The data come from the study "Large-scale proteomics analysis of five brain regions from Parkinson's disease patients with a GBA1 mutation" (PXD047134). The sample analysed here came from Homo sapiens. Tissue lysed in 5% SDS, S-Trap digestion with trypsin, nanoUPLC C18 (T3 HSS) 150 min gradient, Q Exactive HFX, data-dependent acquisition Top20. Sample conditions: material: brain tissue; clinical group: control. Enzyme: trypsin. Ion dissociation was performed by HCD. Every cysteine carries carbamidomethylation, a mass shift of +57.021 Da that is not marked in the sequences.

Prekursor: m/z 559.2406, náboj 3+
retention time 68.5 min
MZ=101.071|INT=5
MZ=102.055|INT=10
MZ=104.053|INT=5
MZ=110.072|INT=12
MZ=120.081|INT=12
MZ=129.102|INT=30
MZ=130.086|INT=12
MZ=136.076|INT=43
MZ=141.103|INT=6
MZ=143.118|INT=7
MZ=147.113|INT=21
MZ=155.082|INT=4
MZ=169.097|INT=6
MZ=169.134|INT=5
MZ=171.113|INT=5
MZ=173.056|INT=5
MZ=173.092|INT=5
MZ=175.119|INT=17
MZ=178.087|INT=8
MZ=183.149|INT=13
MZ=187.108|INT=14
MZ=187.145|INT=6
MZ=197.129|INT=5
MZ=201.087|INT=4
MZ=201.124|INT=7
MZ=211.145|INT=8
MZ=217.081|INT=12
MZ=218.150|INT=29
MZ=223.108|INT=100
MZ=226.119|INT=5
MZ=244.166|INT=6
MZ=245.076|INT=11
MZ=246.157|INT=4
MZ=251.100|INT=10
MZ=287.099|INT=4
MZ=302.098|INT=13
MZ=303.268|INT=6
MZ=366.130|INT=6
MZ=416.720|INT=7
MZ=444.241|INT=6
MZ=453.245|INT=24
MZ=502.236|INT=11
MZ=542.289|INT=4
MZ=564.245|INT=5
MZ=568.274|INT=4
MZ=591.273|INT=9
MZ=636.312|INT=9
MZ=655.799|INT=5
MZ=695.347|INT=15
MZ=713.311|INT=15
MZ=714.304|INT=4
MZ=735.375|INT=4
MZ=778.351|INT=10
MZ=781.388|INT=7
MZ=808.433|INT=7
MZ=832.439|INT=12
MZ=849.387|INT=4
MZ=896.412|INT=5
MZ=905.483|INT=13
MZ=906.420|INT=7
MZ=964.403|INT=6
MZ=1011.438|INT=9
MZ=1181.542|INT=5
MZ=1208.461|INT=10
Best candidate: SYDEGLDDYREDAK - 0.99
Mods: none; Theoretical neutral mass: 1674.7009 Da; Mass error: -0.6 ppm; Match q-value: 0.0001
Assignments: 102.055 [imm(E)], 129.102 [y1-H2O], 130.086 [y1-NH3], 136.076 [imm(Y)], 143.118 [internal-GL-CO], 147.113 [y1], 171.113 [internal-GL], 201.124 [y2-NH3], 217.081 [internal-DE-CO], 218.150 [y2], 223.108 [a2], 245.076 [internal-DE], 251.100 [b2], 302.098 [internal-DEG], 366.130 [b3], 564.245 [internal-DYRE], 591.273 [y10++], 655.799 [y11++], 713.311 [y12++], 781.388 [y6], 896.412 [y7], 1011.438 [y8], 1181.542 [y10]